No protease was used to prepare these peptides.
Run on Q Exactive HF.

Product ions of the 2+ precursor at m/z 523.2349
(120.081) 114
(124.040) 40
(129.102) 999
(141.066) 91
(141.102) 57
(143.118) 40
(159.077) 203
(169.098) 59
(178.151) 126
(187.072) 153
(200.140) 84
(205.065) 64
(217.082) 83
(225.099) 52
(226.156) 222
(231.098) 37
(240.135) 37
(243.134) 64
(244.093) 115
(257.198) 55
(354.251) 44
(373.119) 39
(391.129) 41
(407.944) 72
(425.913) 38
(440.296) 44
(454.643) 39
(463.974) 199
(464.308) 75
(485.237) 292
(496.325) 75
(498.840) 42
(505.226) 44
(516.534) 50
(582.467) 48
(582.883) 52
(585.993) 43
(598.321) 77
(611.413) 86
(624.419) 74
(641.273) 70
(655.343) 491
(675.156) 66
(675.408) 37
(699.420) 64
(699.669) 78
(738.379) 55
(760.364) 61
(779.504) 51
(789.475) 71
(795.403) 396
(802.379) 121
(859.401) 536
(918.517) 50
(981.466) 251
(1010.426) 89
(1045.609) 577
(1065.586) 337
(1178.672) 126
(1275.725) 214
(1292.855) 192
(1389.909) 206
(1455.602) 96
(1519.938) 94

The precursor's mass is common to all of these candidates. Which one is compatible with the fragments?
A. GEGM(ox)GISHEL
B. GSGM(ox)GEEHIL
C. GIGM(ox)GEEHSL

Chosen: A (GEGM(ox)GISHEL). b and y ions that find a matching peak: 8 for A, 0 for B and 1 for C.

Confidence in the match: near certain, 99%
Assigned peaks: 159.077 (a2); 187.072 (b2); 243.134 (y2-H2O); 244.093 (b3); 373.119 (b4-H2O); 391.129 (b4); 485.237 (y4); 598.321 (y5); 655.343 (y6); 738.379 (y7-CH4SO); 795.403 (y8-CH4SO); 802.379 (y7); 859.401 (y8)